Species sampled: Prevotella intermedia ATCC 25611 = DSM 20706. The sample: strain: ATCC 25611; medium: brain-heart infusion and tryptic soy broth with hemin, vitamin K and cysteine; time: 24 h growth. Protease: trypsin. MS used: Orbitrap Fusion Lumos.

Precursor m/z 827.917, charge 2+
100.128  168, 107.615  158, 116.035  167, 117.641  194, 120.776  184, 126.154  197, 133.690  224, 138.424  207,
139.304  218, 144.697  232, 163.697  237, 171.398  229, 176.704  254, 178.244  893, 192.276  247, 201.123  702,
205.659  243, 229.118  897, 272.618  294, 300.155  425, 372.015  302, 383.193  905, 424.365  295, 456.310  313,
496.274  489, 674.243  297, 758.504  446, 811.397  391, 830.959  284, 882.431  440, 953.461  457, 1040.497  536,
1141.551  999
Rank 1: DIATITSAASSGNTAFK (prob. 0.90)
Modifications: none | Chemical formula: C70H115N19O27 | Theoretical neutral mass: 1653.8210 Da | Share of listed intensity explained: 50% | Backbone bonds with an ion: 7 of 16 | Precursor neutral mass: 1653.819 Da
What each peak is:
100.128  168 ?, 107.615  158 ?, 116.035  167 ?, 117.641  194 ?, 120.776  184 ?, 126.154  197 ?, 133.690  224 ?, 138.424  207 ?,
139.304  218 ?, 144.697  232 ?, 163.697  237 ?, 171.398  229 ?, 176.704  254 ?, 178.244  893 ?, 192.276  247 ?, 201.123  702 a2,
205.659  243 ?, 229.118  897 b2, 272.618  294 ?, 300.155  425 b3, 372.015  302 ?, 383.193  905 b4-H2O, 424.365  295 ?, 456.310  313 ?,
496.274  489 b5-H2O, 674.243  297 ?, 758.504  446 ?, 811.397  391 y8, 830.959  284 ?, 882.431  440 y9, 953.461  457 y10, 1040.497  536 y11,
1141.551  999 y12